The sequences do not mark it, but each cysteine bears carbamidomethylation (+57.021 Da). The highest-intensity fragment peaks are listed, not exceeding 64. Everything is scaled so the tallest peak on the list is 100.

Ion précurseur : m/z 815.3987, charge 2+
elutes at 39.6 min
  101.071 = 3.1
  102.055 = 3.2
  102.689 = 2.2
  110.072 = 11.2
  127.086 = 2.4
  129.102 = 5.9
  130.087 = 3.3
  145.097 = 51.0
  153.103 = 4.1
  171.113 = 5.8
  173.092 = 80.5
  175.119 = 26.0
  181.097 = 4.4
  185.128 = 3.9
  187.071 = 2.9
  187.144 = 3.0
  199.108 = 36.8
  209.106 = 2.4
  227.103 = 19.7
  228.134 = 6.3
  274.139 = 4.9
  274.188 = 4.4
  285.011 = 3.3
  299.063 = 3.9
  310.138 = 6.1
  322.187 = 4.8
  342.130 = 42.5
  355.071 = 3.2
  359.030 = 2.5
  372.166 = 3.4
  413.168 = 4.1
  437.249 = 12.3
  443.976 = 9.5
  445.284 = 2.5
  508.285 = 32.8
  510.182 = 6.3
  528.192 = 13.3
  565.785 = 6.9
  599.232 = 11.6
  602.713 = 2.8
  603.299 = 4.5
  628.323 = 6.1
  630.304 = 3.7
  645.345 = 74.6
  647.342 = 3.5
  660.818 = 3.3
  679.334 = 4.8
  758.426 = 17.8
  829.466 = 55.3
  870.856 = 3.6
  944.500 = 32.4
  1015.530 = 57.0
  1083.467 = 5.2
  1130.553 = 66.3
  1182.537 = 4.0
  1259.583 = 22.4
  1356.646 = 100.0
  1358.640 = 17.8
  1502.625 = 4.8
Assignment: TATPEDADAIHAYVR
Reliability: 99%
Other contenders: nothing close
Modifications: none
Molecular formula: C70H108N20O25
Calculated monoisotopic mass: 1628.7794 Da
Matched intensity: 87%
Bond coverage: 13 of 14
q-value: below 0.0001
Neutral mass: 1628.783 Da
Order taken from the database: T1-A2
Assigned peaks: [(175.119, "y1"), (274.188, "y2"), (437.249, "y3"), (508.285, "y4"), (645.345, "y5"), (758.426, "y6"), (829.466, "y7"), (944.500, "y8"), (1015.530, "y9"), (1130.553, "y10"), (565.785, "y10^2"), (1259.583, "y11"), (630.304, "y11^2"), (1356.646, "y12"), (173.092, "b2"), (274.139, "b3"), (628.323, "y5-17"), (145.097, "a2"), (171.113, "internal-TP-28"), (181.097, "internal-TP-18"), (185.128, "internal-AI"), (187.071, "internal-DA"), (199.108, "internal-TP"), (227.103, "internal-PE"), (322.187, "internal-AIH"), (342.130, "internal-PED"), (372.166, "internal-HAY"), (413.168, "internal-PEDA"), (528.192, "internal-PEDAD"), (599.232, "internal-PEDADA"), (102.055, "imm. E"), (110.072, "imm. H")]

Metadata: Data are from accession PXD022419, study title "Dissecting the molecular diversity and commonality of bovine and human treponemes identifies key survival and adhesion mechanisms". Conditions of this sample: material: cell pellet. Proteins were digested with trypsin. Instrument = Q Exactive.